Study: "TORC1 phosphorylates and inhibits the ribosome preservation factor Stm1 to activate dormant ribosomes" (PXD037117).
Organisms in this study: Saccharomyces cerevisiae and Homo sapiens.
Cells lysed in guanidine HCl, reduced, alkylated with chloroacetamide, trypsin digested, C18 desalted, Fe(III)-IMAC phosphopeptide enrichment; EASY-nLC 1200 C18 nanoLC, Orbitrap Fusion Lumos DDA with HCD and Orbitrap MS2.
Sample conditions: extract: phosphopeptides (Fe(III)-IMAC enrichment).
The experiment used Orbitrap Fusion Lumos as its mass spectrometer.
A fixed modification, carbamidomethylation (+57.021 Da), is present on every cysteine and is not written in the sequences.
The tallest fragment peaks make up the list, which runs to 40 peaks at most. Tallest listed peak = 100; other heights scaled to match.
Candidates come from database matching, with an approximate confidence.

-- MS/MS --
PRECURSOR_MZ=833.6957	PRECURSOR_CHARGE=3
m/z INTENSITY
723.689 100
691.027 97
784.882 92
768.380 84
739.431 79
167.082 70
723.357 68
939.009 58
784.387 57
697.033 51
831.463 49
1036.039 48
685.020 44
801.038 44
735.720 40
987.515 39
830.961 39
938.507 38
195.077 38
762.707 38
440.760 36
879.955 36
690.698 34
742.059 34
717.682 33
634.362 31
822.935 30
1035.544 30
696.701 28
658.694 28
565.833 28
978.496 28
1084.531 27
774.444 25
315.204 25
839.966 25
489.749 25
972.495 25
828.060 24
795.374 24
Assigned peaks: nothing assigned
Likeliest peptide: no peptide assigned
Precursor neutral mass: 2498.065 Da